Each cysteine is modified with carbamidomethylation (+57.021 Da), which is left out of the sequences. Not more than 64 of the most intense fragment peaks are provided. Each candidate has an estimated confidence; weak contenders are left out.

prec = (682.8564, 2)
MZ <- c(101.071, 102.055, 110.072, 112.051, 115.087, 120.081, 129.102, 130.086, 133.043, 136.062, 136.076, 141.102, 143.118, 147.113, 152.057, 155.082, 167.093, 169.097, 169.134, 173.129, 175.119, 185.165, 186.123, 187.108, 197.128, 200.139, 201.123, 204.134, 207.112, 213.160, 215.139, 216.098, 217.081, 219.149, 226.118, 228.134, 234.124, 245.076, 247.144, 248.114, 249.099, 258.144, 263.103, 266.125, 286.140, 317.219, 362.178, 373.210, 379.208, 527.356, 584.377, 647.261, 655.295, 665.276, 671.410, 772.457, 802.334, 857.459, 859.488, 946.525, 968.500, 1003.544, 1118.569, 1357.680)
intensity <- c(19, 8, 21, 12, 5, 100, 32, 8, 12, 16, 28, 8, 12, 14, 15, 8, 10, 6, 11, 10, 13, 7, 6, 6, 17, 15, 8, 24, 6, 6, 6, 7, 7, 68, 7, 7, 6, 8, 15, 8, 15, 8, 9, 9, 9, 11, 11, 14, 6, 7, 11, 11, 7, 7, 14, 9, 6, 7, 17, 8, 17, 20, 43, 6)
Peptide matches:
1. VFDGSSTSGPLLGK (confidence 99%)
Modified residues: none | Molecular formula: C60H97N15O21 | Mass error: -0.1 ppm | Bonds covered: 11 of 13 | Taxon: Mus musculus | Observed mass: 1363.698 Da
Assignments: F immonium = 120.081, a2 = 219.149, y12 = 1118.569, y1-H2O = 129.102, y2 = 204.134, y11 = 1003.544, y9 = 859.488, b2 = 247.144, y1 = 147.113, y7 = 671.410, y3 = 317.219, y6 = 584.377, y8 = 772.457, internal-FD = 263.103, y1-NH3 = 130.086, internal-GP = 155.082, y10 = 946.525, y5 = 527.356, y2-H2O = 186.123, y2-NH3 = 187.108

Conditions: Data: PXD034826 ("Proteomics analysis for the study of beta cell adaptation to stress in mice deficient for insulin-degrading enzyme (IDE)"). The specimen is from Mus musculus. Experimental condition: strain: NOD; material: pancreatic islets. The protein sample was treated with trypsin for digestion. Instrument for these spectra: timsTOF. The peak lists were processed by MaxQuant, which moves fragments of known charge to their 1+ m/z.